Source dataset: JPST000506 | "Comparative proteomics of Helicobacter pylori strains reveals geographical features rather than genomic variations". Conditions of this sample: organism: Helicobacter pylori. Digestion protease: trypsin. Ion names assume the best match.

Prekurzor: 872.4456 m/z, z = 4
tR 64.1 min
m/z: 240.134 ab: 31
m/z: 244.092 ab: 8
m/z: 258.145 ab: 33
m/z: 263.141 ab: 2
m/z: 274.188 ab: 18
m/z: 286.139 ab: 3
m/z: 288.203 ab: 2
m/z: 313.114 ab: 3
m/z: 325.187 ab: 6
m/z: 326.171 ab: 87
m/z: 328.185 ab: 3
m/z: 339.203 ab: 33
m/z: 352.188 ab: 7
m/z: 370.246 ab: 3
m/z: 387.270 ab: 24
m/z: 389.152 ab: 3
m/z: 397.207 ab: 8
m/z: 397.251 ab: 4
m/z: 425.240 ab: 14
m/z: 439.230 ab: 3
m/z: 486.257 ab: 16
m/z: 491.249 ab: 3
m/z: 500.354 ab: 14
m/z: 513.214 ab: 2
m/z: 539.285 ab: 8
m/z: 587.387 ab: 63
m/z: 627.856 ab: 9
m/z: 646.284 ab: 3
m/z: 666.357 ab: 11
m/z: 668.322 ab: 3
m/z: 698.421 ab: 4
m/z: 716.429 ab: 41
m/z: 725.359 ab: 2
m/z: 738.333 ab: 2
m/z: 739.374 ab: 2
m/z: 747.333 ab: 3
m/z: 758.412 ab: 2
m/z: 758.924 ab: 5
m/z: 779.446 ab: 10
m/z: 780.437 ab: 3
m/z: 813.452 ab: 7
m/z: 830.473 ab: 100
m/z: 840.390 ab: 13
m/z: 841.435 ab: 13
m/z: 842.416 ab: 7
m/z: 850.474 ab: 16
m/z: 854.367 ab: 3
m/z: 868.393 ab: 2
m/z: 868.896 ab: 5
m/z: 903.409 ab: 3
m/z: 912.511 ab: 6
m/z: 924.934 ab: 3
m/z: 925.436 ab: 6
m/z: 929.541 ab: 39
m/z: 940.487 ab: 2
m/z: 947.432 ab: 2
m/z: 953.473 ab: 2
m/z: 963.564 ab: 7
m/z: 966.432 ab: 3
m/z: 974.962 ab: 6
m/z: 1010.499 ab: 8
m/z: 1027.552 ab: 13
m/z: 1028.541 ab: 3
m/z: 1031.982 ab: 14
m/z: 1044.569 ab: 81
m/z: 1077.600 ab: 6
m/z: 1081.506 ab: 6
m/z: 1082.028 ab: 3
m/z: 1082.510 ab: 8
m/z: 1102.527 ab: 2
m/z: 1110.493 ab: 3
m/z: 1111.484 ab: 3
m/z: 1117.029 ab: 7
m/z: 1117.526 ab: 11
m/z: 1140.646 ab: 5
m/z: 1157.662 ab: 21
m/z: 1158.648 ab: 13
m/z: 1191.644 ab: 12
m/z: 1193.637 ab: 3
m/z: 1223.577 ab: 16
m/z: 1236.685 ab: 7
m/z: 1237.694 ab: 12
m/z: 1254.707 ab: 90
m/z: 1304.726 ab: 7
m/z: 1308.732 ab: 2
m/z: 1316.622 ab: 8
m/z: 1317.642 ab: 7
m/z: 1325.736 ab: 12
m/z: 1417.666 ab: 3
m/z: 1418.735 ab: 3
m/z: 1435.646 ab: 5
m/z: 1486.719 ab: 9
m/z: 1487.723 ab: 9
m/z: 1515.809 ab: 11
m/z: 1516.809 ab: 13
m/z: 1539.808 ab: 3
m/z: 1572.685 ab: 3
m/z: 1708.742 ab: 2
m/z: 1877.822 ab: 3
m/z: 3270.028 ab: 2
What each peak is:
m/z 830.473: y7
m/z 1254.707: y11
m/z 326.171: internal-LPD
m/z 1044.569: y9
m/z 587.387: y5
m/z 716.429: y6
m/z 929.541: y8
m/z 339.203: b3-H2O
m/z 258.145: b2
m/z 240.134: b2-H2O
m/z 387.270: y3
m/z 1157.662: y10
m/z 274.188: y2
m/z 486.257: b4
m/z 1223.577: b10
m/z 1031.982: b17^2
m/z 500.354: y4
m/z 425.240: internal-PLDV
m/z 1027.552: y9-NH3
m/z 1325.736: y12
m/z 1237.694: y11-NH3
m/z 1117.526: b19^2 iso1
m/z 627.856: y11^2
m/z 244.092: internal-NE
m/z 397.207: internal-APLD
m/z 539.285: internal-PLDVN
m/z 1236.685: y11-H2O
m/z 1117.029: b19^2
m/z 813.452: y7-NH3
m/z 912.511: y8-NH3
m/z 1081.506: b18^2
m/z 1435.646: b12
m/z 698.421: y6-H2O
m/z 286.139: internal-DVA
m/z 747.333: b6
m/z 328.185: internal-LVD
m/z 1572.685: b13
m/z 646.284: b5
m/z 491.249: internal-YLVD
m/z 1110.493: b9
m/z 668.322: internal-PLDVNE
m/z 924.934: b15^2
m/z 389.152: internal-VEC[Carbamidomethyl]
m/z 370.246: y3-NH3
m/z 868.393: b14^2
m/z 1308.732: y12-NH3
m/z 725.359: internal-PDHYLV
Peptide call: [Carbamidomethyl]-ISVEC[Carbamidomethyl]TPEHLPDHYLVDVAPLDVNESILVR, probability 0.70
Neutral mass: 3485.753 Da